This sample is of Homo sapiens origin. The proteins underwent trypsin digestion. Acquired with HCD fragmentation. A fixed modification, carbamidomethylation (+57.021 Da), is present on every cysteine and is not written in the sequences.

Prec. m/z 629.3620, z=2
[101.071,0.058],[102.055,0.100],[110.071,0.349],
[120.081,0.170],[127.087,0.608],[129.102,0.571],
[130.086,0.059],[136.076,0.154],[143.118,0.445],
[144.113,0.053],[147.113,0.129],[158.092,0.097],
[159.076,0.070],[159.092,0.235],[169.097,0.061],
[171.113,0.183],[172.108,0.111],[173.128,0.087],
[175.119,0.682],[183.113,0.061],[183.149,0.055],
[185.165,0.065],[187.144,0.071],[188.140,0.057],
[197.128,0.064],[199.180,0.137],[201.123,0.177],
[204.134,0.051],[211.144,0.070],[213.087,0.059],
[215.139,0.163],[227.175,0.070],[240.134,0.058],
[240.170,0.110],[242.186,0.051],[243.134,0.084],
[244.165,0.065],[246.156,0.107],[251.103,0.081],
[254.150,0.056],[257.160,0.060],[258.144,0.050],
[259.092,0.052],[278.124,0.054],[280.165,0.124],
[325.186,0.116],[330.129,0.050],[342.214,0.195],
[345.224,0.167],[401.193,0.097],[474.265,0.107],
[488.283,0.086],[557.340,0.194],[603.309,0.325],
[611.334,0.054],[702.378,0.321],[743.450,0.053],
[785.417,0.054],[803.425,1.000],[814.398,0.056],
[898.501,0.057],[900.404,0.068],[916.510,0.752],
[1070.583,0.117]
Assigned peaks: 102.055 imm E; 158.092 y1-NH3; 175.119 y1; 257.160 y2-NH3; 325.186 b3-NH3; 330.129 int. EEA; 342.214 b3; 345.224 y3; 474.265 y4; 603.309 y5; 702.378 y6; 785.417 y7-H2O; 803.425 y7; 898.501 y8-H2O; 916.510 y8
Likeliest peptide: (+43.01)-GLKLTVEEAVR
Est. probability: 95%
Mods: carbamylation on the N-terminus
Chemical formula: C54H96N16O18
Calculated mass: 1256.7089 Da
Precursor mass error: +0.5 ppm
Share of listed intensity explained: 40%
Cleavages seen: 7 of 10
Protein match: Plectin (PLEC, Q15149)
Residues: 4119-4129